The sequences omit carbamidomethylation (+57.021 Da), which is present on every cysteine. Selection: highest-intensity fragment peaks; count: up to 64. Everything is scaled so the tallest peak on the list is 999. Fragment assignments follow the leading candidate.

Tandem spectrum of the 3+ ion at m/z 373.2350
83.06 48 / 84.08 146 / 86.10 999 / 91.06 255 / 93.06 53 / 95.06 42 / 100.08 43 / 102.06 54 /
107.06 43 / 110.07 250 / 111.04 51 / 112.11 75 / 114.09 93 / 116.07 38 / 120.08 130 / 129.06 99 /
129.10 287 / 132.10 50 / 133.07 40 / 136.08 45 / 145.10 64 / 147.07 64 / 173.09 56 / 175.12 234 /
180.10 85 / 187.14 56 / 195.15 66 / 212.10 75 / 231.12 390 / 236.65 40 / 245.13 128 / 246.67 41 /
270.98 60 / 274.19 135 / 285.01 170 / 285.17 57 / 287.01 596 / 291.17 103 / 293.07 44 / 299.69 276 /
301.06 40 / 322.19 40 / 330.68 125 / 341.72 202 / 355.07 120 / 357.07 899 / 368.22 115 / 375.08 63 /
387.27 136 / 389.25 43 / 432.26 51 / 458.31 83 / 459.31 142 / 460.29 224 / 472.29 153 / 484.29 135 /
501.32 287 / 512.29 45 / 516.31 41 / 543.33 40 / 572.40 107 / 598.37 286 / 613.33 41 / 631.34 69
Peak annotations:
84.08 immonium K-NH3
86.10 immonium L/I
110.07 immonium H
114.09 a1
175.12 y1
274.19 y2
291.17 y5-NH3^2
299.69 y5^2
368.22 y6^2
387.27 y3
432.26 y7^2
472.29 b8^2
484.29 y4-NH3
501.32 y4
598.37 y5
Proposed peptide: (fo)-LLKHPNIVR
Estimated confidence: fairly high, 85%
Elemental formula: C51H88N16O12
Mass error: +5.7 ppm
Share of listed intensity explained: 37%
Neutral mass: 1116.683 Da

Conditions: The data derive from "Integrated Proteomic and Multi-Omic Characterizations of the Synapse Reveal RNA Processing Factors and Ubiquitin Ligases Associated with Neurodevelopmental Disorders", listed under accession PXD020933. Organisms in this study: Homo sapiens and Mus musculus. PSD fractionation (sucrose/Triton/deoxycholate) or antibody immunoprecipitation from cortex lysate; SDS-PAGE, gel slices trypsin-digested, peptides extracted, stage-tip desalting; nanoLC (EASY-nLC1200) on Q Exactive Plus Orbitrap. Sample details: material: cortex; genotype: wild type; treatment: immunoprecipitation with anti-CUL3; time: adult; extract: immunoprecipitate. Proteins were subjected to digestion with trypsin. Fragmentation type: HCD.